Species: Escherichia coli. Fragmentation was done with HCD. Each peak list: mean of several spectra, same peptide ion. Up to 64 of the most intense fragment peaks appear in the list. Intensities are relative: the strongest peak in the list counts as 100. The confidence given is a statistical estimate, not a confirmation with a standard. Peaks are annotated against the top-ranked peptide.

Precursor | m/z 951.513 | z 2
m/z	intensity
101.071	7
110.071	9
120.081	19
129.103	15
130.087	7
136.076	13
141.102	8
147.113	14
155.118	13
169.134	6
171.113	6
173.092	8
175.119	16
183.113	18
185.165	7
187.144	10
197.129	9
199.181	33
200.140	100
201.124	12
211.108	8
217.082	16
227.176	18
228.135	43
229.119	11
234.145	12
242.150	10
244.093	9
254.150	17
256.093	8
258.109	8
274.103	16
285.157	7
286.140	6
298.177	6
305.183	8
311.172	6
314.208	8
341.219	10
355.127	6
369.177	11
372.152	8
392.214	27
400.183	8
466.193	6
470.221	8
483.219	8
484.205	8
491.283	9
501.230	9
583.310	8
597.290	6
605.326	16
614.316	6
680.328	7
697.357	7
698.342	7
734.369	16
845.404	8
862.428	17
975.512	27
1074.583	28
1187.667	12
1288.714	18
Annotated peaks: 101.071: imm. Q | 129.103: y1-H2O | 130.087: y1-NH3 | 147.113: y1 | 171.113: internal IG | 200.140: a2 | 211.108: b2-NH3 | 217.082: internal DT | 228.135: b2 | 234.145: y2 | 242.150: internal LQ | 244.093: internal EN | 256.093: internal GDT-H2O | 258.109: internal QE | 274.103: internal GDT | 285.157: b3 | 286.140: internal IGD | 305.183: y3 | 314.208: internal TIV | 341.219: internal VLQ | 372.152: internal QEN | 392.214: y4 | 400.183: b4 | 483.219: b5-H2O | 484.205: b5-NH3 | 491.283: y5 | 501.230: b5 | 597.290: b6-NH3 | 605.326: y6 | 614.316: b6 | 697.357: b7-H2O | 698.342: b7-NH3 | 734.369: y7 | 845.404: y8-NH3 | 862.428: y8 | 975.512: y9 | 1074.583: y10 | 1187.667: y11 | 1288.714: y12
Candidate peptides: {"NIGDTLTIVLQENVSASK": 0.99}
Modifications: none
Backbone bonds with an ion: 16 of 17
Protein's organism: Escherichia coli
Order not fixed by the main ion series: N1-I2